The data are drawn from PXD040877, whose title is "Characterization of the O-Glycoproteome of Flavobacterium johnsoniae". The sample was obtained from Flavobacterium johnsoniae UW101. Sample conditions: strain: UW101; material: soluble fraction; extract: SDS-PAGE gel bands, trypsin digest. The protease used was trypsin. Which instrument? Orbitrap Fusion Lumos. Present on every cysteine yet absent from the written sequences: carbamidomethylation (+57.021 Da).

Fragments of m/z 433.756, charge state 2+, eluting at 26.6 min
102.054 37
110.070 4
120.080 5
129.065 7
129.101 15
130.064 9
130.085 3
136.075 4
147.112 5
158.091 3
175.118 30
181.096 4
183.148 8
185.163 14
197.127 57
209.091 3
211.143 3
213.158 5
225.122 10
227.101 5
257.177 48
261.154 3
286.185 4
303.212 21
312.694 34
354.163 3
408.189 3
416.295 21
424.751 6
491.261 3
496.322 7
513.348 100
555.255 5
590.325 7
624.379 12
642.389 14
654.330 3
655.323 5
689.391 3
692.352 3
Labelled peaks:
y1 +R: 175.12
y2 +K: 303.21
y3 +L: 416.30
y4 +P: 513.35
y4^2: 257.18
y5 +E: 642.39
b2 +[Gln->pyro-Glu]-QI: 225.12
b3 +E: 354.16
y1-17: 158.09
y2-17: 286.19
y4-17: 496.32
y5-18: 624.38
y5-18^2: 312.69
a2: 197.13
precursor-18^2: 424.75
internal PL-28: 183.15
internal EP-18: 209.09
internal PL: 211.14
internal EP: 227.10
imm. E: 102.05
Peptide call: [Gln->pyro-Glu]-QIEPLKR
Match confidence: 99%
Modifications: cyclisation to pyroglutamate on the N-terminus
Molecular formula: C39H67N11O11
Explained intensity: 79%
Bond coverage: 5 of 6
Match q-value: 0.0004
Observed mass: 865.497 Da
Residues whose order the peaks leave open: Q1-I2